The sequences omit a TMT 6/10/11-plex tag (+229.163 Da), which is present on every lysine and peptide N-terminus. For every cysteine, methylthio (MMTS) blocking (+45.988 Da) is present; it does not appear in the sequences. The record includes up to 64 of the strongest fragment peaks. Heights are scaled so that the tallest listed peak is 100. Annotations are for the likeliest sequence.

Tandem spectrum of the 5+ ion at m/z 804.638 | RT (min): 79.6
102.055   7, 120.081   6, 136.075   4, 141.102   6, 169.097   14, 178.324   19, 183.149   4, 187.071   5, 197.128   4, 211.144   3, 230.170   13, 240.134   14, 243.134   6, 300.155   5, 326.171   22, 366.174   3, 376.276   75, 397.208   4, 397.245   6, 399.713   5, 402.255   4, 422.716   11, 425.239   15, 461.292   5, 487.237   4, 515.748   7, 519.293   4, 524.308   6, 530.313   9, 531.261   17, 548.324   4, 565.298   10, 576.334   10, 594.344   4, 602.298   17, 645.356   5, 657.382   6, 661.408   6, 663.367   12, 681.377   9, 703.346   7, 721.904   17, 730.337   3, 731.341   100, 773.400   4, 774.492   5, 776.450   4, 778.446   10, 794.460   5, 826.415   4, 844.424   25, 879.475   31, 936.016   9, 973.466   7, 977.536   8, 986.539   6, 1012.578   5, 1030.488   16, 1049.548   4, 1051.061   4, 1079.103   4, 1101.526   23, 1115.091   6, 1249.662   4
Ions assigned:
immonium E	102.055
immonium Y	136.075
int(AP-CO)	141.102
int(AP)	169.097
int(PL-CO)	183.149
int(AD)	187.071
int(PL)	211.144
tag ion	230.170
int(APA)	240.134
int(EI)	243.134
int(IEG)	300.155
int(PLD)	326.171
y1	376.276
int(APLD)	397.208
int(PLDV)	425.239
int(PLDVV)	524.308
b3	531.261
int(PAAPLD)	565.298
y2-H2O	576.334
y2	594.344
b4	602.298
y3-H2O	663.367
y3	681.377
a5	703.346
b5	731.341
y4-H2O	776.450
y4	794.460
b6-H2O	826.415
b6	844.424
b7	973.466
b8	1030.488
b9	1101.526
Possible peptides:
1. DADAEIEGAPAAPLDVVSLDANKDYIIISW[+31.9898]K	weak

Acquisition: Sample species: Mus musculus. The sample: strain: C57BL/6J; material: quadriceps muscle; extract: TiO2 phosphopeptide enrichment (acetyl-lysine flow-through); sex: male; mixed groups: young, aged, aged + Corylin, pooled reference. Proteolytic enzyme: trypsin. Instrument: Orbitrap Fusion Lumos.